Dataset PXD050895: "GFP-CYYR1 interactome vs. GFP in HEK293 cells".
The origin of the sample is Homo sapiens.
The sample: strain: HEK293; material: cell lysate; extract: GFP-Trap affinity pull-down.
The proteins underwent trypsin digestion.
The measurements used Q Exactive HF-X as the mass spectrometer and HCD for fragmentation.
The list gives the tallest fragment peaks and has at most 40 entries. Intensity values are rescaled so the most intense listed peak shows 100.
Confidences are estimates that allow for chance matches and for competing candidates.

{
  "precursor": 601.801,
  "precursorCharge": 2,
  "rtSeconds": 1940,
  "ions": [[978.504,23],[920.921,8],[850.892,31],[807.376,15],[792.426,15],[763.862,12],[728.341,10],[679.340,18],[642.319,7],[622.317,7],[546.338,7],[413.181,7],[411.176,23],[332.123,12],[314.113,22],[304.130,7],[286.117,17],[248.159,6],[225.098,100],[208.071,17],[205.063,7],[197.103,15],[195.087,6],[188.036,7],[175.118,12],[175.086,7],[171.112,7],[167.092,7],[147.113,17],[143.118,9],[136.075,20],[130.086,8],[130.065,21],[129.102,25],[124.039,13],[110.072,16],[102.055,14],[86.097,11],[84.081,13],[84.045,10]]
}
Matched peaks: 147.113 y1 +K, 248.159 y2 +T, 622.317 y5 +PNY, 679.340 y6 +G, 792.426 y7 +L, 978.504 y8 +W, 225.098 b2 +SH, 411.176 b3 +W, 129.102 y1-H2O, 130.086 y1-NH3, 197.103 a2, 143.118 internal LG-CO, 171.112 internal LG, 84.081 imm. K-NH3, 86.097 imm. L/I, 110.072 imm. H, 136.075 imm. Y
ID: SHWLGPNYTK [near certain, 99%]
Molecular formula: C56H79N15O15
Calculated mass: 1201.5880 Da
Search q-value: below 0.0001
Species: Homo sapiens
Observed mass: 1201.587 Da